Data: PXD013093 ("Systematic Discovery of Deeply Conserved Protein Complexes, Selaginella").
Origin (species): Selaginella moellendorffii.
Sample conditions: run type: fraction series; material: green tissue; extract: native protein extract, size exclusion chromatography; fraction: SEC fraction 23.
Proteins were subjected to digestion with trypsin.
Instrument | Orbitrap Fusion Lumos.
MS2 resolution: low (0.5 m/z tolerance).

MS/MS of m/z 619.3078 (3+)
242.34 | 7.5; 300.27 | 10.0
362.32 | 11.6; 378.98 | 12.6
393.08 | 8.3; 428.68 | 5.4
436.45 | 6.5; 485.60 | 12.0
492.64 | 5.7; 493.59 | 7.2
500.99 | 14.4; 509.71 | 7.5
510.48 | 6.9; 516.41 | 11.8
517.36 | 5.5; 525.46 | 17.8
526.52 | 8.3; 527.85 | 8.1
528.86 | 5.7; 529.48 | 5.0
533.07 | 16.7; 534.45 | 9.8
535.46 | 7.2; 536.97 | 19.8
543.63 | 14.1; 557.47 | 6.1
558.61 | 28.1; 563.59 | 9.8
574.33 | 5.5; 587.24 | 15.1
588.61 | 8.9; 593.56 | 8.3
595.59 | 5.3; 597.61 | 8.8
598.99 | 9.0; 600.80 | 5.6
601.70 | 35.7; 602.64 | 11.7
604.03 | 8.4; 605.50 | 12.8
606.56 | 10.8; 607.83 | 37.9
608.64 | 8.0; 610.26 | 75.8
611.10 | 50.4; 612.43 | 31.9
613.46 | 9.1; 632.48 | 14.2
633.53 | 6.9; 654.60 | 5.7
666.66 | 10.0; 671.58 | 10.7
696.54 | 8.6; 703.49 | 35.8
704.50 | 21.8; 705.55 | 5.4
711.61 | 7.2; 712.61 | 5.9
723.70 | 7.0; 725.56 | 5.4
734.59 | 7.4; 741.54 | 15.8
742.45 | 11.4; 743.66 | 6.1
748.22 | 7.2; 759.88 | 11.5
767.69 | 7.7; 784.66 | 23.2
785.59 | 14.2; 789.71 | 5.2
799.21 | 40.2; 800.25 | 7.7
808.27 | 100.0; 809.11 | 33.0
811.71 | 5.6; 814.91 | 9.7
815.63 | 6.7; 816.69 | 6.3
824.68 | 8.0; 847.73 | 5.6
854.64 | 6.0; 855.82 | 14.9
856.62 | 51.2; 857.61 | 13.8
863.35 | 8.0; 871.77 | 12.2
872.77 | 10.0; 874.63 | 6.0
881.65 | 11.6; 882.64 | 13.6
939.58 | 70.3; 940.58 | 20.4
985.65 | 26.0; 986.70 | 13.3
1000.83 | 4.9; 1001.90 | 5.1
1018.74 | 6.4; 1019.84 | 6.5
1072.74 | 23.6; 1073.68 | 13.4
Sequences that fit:
1. LKPFANISEDESYTNK (confident)
Theoretical neutral mass: 1854.9000 Da; Explained intensity: 39%; Bond coverage: 11 of 15; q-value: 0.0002; Stretches of unproven order: L1-K2, P3-A5, T14-N15
Peak assignments: 362.32: y3+ | 525.46: y4+ | 612.43: y5+ | 741.54: y6+ | 856.62: y7+ | 985.65: y8+ | 493.59: y8++ | 1072.74: y9+ | 536.97: y9++ | 593.56: y10++ | 808.27: y14++ | 242.34: b2+ | 557.47: b5+ | 671.58: b6+ | 784.66: b7+ | 393.08: b7++ | 871.77: b8+ | 436.45: b8++ | 1000.83: b9+ | 500.99: b9++ | 558.61: b10++ | 666.66: b12++ | 748.22: b13++ | 855.82: b15++ | 654.60: b6-NH3+ | 767.69: b7-NH3+ | 854.64: b8-NH3+ | 529.48: a5+ | 526.52: y4+ isotope | 613.46: y5+ isotope | 785.59: b7+ isotope | 857.61: y7+ isotope | 986.70: y8+ isotope | 1073.68: y9+ isotope